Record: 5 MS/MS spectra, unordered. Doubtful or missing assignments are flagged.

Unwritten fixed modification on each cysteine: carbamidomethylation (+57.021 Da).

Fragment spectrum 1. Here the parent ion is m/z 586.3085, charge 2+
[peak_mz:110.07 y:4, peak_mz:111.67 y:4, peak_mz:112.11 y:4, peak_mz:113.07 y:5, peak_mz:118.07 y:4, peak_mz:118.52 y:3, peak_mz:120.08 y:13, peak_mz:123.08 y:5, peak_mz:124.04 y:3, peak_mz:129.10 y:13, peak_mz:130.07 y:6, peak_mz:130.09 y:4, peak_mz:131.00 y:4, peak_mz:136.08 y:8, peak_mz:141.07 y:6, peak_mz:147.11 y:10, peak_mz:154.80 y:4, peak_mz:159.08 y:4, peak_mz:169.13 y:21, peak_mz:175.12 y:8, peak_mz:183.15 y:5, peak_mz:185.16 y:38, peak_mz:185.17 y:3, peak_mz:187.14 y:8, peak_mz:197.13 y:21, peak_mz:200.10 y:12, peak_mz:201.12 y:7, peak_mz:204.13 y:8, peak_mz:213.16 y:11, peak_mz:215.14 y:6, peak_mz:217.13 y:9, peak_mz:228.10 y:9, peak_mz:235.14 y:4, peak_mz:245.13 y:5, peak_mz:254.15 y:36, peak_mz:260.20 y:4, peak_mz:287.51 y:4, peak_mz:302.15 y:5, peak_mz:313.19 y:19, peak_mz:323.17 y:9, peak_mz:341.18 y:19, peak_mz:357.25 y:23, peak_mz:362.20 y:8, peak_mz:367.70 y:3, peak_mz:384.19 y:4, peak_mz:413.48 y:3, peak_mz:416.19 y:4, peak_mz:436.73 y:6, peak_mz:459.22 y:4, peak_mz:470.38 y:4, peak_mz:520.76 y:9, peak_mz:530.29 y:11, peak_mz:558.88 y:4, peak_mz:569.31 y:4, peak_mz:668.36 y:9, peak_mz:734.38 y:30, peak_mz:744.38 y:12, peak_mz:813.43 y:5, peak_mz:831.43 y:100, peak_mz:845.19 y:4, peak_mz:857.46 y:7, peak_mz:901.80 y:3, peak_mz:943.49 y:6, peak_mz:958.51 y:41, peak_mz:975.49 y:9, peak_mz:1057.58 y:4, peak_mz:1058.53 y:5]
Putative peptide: (+26.02)-LGGSPFGPAGTGK
Confidence in the match: 85%
Backbone bonds with an ion: 8 of 12 | Measured neutral mass: 1170.602 Da
Ion assignments: 831.43 -> y9, 254.15 -> b3, 734.38 -> y8, 197.13 -> b2, 169.13 -> a2, 341.18 -> b4, 313.19 -> a4, 120.08 -> immonium F, 129.10 -> y1-18, 530.29 -> y6, 147.11 -> y1, 975.49 -> y11, 323.17 -> b4-18, 217.13 -> int PF-28, 362.20 -> y4, 204.13 -> y2, 141.07 -> int GT-18, 245.13 -> int PF, 813.43 -> y9-18, 384.19 -> int PAGTG, 112.11 -> a1, 159.08 -> int GT, 130.09 -> y1-17, 569.31 -> y7-18, 367.70 -> y8^2

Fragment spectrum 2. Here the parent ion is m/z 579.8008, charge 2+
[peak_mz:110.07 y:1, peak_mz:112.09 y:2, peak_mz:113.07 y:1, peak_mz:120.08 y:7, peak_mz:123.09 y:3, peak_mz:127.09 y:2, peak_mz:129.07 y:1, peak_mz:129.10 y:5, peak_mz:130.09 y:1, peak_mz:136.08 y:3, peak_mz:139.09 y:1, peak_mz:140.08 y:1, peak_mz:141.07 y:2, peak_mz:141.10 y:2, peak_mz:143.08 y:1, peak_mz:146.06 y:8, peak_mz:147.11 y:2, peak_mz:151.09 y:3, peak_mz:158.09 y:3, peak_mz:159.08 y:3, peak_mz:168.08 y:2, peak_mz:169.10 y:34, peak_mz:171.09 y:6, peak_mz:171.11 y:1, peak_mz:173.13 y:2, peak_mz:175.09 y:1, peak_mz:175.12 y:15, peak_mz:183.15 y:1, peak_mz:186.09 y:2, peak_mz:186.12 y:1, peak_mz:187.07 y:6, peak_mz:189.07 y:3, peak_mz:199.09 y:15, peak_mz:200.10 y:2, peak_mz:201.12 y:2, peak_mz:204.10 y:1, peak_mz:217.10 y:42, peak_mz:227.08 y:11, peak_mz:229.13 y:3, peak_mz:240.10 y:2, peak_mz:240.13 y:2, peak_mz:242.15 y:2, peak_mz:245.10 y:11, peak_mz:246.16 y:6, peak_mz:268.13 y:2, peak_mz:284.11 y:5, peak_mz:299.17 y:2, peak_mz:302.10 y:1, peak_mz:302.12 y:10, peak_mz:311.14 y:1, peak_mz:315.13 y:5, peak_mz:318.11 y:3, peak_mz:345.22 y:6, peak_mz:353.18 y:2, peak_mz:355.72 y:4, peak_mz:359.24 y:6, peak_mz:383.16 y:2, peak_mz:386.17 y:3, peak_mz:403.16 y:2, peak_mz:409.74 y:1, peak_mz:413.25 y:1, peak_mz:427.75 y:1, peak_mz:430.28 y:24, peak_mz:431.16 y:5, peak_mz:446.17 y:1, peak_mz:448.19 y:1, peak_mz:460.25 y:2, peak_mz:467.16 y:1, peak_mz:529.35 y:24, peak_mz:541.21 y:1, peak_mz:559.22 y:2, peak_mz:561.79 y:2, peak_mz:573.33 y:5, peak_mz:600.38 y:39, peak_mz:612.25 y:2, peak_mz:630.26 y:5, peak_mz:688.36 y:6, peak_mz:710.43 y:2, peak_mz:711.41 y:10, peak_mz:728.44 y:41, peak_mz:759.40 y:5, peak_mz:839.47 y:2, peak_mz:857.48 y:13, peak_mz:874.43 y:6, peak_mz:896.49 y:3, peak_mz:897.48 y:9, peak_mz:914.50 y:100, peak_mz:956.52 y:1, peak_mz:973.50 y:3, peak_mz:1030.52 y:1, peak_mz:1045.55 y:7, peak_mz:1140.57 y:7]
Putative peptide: (+42.01)-AMGEQAVALAR
Confidence in the match: 80%
Measured neutral mass: 1157.587 Da
Ion assignments: 914.50 -> y9, 217.10 -> a2, 728.44 -> y7, 600.38 -> y6, 529.35 -> y5, 430.28 -> y4, 175.12 -> y1, 857.48 -> y8, 227.08 -> b2-18, 245.10 -> b2, 302.12 -> b3, 711.41 -> y7-17, 897.48 -> y9-17, 1045.55 -> y10, 359.24 -> y3, 187.07 -> int GE, 246.16 -> y2, 315.13 -> int GEQ, 630.26 -> b6, 431.16 -> b4, 284.11 -> b3-18, 896.49 -> y9-18, 189.07 -> int MG, 229.13 -> y2-17, 159.08 -> int GE-28, 386.17 -> int GEQA, 158.09 -> y1-17, 318.11 -> int MGE, 559.22 -> b5, 403.16 -> a4, 242.15 -> int AVA, 112.09 -> immonium R-17, 612.25 -> b6-18, 839.47 -> y8-18, 299.17 -> int QAV, 200.10 -> int QA, 171.11 -> int AV, 541.21 -> b5-18, 413.25 -> y4-17, 446.17 -> int MGEQ

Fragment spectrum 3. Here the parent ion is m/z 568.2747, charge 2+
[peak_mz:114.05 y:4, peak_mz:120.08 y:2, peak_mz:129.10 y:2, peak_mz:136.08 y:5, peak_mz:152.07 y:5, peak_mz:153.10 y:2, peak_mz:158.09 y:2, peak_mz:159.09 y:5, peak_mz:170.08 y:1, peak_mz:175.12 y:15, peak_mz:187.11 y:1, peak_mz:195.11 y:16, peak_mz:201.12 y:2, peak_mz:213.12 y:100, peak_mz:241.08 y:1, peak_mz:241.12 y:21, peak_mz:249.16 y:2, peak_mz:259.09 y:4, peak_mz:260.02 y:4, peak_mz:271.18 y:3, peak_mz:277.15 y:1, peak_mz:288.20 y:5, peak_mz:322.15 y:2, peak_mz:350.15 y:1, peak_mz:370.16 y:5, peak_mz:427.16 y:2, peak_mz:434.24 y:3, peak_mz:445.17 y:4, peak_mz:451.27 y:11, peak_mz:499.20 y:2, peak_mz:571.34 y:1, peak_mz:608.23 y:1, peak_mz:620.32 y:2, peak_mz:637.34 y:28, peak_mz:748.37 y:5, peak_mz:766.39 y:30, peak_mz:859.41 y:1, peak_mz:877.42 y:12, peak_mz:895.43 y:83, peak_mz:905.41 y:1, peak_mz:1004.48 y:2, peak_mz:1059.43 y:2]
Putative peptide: (+26.02)-DVEEWYIR
Confidence in the match: 85%
Backbone bonds with an ion: 6 of 7 | Measured neutral mass: 1134.535 Da
Ion assignments: 213.12 -> a2, 895.43 -> y6, 766.39 -> y5, 637.34 -> y4, 241.12 -> b2, 175.12 -> y1, 877.42 -> y6-18, 451.27 -> y3, 159.09 -> immonium W, 370.16 -> b3, 136.08 -> immonium Y, 748.37 -> y5-18, 288.20 -> y2, 445.17 -> int EEW, 114.05 -> a1, 259.09 -> int EE, 434.24 -> y3-17, 271.18 -> y2-17, 427.16 -> int EEW-18, 499.20 -> b4, 620.32 -> y4-17, 322.15 -> int WY-28, 249.16 -> int YI-28, 158.09 -> y1-17, 350.15 -> int WY, 241.08 -> int EE-18, 277.15 -> int YI, 608.23 -> int EEWY

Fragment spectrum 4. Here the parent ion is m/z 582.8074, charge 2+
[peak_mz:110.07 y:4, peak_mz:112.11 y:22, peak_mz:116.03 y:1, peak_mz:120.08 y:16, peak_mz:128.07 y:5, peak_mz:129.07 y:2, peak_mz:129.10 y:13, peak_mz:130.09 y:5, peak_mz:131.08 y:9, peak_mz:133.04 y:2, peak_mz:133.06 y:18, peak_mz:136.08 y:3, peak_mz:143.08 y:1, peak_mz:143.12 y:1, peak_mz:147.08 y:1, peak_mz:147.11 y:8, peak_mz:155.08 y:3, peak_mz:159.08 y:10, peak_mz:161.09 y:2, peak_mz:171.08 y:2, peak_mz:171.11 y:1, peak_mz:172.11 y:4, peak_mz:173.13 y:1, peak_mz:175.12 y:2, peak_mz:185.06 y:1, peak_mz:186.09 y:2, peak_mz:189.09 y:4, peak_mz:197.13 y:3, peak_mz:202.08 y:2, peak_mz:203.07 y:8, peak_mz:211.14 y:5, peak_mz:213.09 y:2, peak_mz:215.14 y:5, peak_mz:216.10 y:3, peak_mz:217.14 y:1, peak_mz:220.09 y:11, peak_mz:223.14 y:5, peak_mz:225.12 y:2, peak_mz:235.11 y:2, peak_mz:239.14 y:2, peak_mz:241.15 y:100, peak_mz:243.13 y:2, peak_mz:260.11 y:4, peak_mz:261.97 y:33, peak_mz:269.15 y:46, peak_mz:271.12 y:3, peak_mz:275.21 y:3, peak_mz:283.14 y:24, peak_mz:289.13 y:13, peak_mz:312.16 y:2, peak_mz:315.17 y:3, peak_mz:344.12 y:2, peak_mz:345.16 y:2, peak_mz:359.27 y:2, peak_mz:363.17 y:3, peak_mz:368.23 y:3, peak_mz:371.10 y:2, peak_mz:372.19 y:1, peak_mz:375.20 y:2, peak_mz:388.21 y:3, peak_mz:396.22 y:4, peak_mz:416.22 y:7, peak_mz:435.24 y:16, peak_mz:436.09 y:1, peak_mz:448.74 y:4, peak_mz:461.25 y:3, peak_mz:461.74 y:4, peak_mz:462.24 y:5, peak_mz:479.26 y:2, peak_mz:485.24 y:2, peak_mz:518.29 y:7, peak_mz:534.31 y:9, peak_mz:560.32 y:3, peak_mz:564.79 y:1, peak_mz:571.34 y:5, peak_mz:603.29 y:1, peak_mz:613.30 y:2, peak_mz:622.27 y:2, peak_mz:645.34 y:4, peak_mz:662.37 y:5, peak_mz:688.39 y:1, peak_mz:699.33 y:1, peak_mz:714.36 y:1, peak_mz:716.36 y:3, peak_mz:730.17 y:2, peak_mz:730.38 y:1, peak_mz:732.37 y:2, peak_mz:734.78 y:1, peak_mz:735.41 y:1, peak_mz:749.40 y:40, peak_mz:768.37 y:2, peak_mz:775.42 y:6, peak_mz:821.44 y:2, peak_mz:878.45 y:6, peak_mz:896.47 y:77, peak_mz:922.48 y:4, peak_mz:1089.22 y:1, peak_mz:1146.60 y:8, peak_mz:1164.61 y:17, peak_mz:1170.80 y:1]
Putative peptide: (+26.02)-ELFSQVCKK
Confidence in the match: 65%
Measured neutral mass: 1163.600 Da
Ion assignments: 241.15 -> a2, 896.47 -> y7, 269.15 -> b2, 749.40 -> y6, 1164.61 -> prec, 120.08 -> immonium F, 435.24 -> y3, 129.10 -> y1-18, 289.13 -> int CK, 534.31 -> y4, 147.11 -> y1, 416.22 -> b3, 878.45 -> y7-18, 662.37 -> y5, 128.07 -> a1, 462.24 -> int FSQV, 130.09 -> y1-17, 260.11 -> int VC, 448.74 -> y7^2, 645.34 -> y5-17, 216.10 -> int SQ, 275.21 -> y2, 363.17 -> int FSQ, 315.17 -> int SQV, 375.20 -> y6^2, 345.16 -> int FSQ-18, 732.37 -> y6-17, 133.04 -> immonium C(cam), 613.30 -> b5-18, 485.24 -> b4-18, 235.11 -> int FS, 730.38 -> b6

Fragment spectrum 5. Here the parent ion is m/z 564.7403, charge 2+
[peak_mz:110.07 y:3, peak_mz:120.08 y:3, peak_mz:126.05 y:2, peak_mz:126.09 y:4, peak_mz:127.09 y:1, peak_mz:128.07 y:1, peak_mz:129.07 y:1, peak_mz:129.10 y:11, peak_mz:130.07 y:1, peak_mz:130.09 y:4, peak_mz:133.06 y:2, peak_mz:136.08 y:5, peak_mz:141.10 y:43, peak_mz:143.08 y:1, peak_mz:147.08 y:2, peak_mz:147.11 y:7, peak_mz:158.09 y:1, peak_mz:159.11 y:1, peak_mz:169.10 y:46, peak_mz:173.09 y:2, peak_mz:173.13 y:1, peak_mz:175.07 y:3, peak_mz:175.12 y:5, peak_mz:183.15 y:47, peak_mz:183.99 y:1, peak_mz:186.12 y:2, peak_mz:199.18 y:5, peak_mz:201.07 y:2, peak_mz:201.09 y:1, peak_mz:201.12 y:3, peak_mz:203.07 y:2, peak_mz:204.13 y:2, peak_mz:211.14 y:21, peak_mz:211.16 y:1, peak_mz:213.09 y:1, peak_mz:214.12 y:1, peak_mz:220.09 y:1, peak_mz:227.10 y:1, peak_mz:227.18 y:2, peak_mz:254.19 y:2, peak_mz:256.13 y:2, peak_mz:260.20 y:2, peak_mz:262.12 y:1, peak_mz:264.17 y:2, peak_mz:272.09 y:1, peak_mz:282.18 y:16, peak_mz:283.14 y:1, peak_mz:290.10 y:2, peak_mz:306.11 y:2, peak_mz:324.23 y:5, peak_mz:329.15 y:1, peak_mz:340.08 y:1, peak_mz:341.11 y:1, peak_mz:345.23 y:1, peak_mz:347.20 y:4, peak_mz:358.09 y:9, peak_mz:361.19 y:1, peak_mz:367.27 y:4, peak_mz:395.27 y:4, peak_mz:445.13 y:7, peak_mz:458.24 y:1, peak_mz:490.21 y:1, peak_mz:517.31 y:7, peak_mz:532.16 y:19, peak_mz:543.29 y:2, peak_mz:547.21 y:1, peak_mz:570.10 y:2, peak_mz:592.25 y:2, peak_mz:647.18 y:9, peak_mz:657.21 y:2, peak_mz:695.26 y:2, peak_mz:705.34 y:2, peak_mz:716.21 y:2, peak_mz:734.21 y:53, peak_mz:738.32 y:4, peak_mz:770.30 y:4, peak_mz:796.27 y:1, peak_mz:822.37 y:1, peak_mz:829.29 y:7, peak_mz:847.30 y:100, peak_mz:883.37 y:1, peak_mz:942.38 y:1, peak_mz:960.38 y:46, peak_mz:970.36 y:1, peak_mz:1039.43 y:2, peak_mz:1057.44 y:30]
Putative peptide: no reliable match
Measured neutral mass: 1127.466 Da

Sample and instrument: Derived from Homo sapiens. HEK293T lysates incubated with biotin/rhodamine FUBI probes or controls, neutravidin bead pulldown, short SDS-PAGE, in-gel reduction, alkylation and tryptic digestion; LC-MS/MS on Orbitrap Exploris 480, label-free. The proteins had been digested by trypsin. MS instrument: Orbitrap Exploris 480. Where isotope peaks gave a fragment's charge, it was converted to its singly charged m/z.